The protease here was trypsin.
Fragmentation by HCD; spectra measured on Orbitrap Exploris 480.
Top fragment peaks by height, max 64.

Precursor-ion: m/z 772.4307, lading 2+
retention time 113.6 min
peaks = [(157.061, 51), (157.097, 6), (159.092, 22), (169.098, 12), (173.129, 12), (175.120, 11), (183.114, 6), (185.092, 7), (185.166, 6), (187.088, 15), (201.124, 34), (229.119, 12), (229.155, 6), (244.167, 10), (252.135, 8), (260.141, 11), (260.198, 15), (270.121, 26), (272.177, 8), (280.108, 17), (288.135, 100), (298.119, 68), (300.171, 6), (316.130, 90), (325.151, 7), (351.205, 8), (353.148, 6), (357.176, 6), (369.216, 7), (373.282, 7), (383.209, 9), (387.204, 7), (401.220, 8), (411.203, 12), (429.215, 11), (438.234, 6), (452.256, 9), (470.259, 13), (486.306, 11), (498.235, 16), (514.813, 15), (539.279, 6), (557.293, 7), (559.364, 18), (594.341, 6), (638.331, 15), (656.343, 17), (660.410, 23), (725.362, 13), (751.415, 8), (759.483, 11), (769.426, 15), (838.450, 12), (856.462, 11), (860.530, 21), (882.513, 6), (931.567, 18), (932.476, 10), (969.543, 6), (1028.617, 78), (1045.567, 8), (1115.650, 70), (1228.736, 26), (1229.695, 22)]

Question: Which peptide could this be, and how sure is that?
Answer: EWISPATVTWIIK, 0.99

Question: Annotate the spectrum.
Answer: 157.10 (internal SP-CO) | 159.09 (immonium W) | 169.10 (internal PA) | 173.13 (internal IS-CO) | 183.11 (internal IS-H2O) | 185.09 (internal SP) | 201.12 (internal IS) | 260.20 (y(2)+) | 272.18 (internal WI-CO) | 288.14 (a(2)+) | 298.12 (b(2)-H2O+) | 300.17 (internal WI) | 316.13 (b(2)+) | 357.18 (internal SPAT) | 369.22 (internal ISPA) | 373.28 (y(3)+) | 387.20 (internal WIS) | 401.22 (a(3)+) | 411.20 (b(3)-H2O+) | 429.22 (b(3)+) | 498.24 (b(4)-H2O+) | 514.81 (y(9)++) | 559.36 (y(4)+) | 656.34 (internal PATVTW) | 660.41 (y(5)+) | 759.48 (y(6)+) | 860.53 (y(7)+) | 931.57 (y(8)+) | 1028.62 (y(9)+) | 1115.65 (y(10)+) | 1228.74 (y(11)+)